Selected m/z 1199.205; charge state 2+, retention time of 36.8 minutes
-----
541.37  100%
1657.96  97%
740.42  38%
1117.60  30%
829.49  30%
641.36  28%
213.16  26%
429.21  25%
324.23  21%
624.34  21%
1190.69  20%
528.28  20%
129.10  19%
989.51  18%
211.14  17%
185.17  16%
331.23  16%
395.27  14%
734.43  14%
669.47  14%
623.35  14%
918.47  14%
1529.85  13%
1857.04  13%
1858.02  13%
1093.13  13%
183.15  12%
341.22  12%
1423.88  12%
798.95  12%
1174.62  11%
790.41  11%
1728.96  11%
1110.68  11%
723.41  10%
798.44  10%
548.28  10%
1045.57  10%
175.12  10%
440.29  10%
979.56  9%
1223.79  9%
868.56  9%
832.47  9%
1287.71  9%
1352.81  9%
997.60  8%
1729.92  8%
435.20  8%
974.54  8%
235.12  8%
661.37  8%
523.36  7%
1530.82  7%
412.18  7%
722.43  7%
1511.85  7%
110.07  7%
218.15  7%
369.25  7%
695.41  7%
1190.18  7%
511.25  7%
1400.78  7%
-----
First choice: LVVGASNVPHAEILEQAKPILAK
Confidence in the match: 99%
Elemental formula: C109H185N29O31
Theoretical neutral mass: 2396.3791 Da
Matched intensity: 75%
Cleavages seen: 15 of 22
Residues whose order the peaks leave open: L1-V2, V3-G4, S6-N7, P9-H10, Q16-A17, P19-I20, A22-K23
Ions assigned: 110.07 is imm(H), 129.10 is y1-H2O, 183.15 is int. PI-CO, 185.17 is a2, 211.14 is int. PI, 213.16 is b2, 218.15 is y2, 235.12 is int. PH, 324.23 is int. PIL, 331.23 is y3, 369.25 is b4, 395.27 is int. PILA, 435.20 is int. PHAE, 440.29 is b5, 541.37 is y5, 548.28 is int. PHAEI, 623.35 is b7-H2O, 624.34 is b7-NH3, 641.36 is b7, 661.37 is int. PHAEIL, 669.47 is y6, 722.43 is b8-H2O, 723.41 is b8-NH3, 740.42 is b8, 829.49 is y15^2, 868.56 is y8, 974.54 is b10, 979.56 is y18^2, 997.60 is y9, 1045.57 is b11, 1093.13 is y21^2, 1110.68 is y10, 1174.62 is b12, 1190.18 is p-H2O^2, 1190.69 is p-NH3^2, 1223.79 is y11, 1287.71 is b13, 1352.81 is y12, 1400.78 is b14, 1423.88 is y13, 1529.85 is b15, 1657.96 is y15, 1728.96 is b17, 1857.04 is b18

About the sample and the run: Protein cleavage by trypsin. Acquired on Q Exactive.